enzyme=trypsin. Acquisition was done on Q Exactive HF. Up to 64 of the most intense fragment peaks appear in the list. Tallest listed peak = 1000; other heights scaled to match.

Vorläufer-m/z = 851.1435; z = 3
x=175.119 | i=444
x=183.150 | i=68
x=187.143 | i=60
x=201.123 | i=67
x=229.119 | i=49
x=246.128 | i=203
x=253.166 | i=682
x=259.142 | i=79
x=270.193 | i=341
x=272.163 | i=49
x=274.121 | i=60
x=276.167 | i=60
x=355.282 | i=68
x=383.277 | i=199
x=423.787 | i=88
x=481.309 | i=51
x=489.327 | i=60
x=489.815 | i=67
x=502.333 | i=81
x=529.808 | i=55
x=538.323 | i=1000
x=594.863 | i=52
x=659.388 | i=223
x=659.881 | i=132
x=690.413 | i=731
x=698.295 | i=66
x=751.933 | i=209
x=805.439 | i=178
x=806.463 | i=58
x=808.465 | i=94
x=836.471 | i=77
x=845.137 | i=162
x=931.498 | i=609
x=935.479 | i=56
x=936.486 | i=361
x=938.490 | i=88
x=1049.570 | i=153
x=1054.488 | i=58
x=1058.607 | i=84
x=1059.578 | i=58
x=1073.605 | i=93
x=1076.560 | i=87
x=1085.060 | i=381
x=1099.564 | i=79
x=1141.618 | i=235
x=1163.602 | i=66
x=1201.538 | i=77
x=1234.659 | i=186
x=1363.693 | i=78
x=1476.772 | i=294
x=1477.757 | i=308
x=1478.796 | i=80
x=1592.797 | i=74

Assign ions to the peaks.
m/z 175.119: y1 +R
m/z 276.167: y2 +T
m/z 690.413: y6
m/z 805.439: y7 +D
m/z 936.486: y8 +M
m/z 1049.570: y9 +I
m/z 1163.602: y10 +N
m/z 1234.659: y11 +A
m/z 1363.693: y12 +E
m/z 1476.772: y13 +I
m/z 1085.060: y19²⁺
m/z 1141.618: y20²⁺ +I
m/z 270.193: b2 +LR
m/z 383.277: b3 +I
m/z 423.787: b7²⁺
m/z 538.323: b9²⁺ +ND
m/z 594.863: b10²⁺ +I
m/z 659.388: b11²⁺ +E
m/z 751.933: b13²⁺ +AN
m/z 808.465: b14²⁺ +I
m/z 931.498: b16²⁺ +MD
m/z 259.142: y2-NH3
m/z 1076.560: y19-NH3²⁺
m/z 253.166: b2-NH3
m/z 1058.607: b9-NH3
m/z 529.808: b9-NH3²⁺
m/z 355.282: a3
m/z 845.137: precursor-H2O³⁺
m/z 201.123: LS internal
m/z 229.119: DI internal

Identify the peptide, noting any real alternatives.
#1 LRIPPLRNDIEANIMDLSTITR [very high]

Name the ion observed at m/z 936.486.
Ion y8 is the peak at m/z 936.486: the last 8 residues (MDLSTITR), charge 1+.

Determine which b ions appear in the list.
b2, b3, b7, b9, b10, b11, b13, b14 and b16.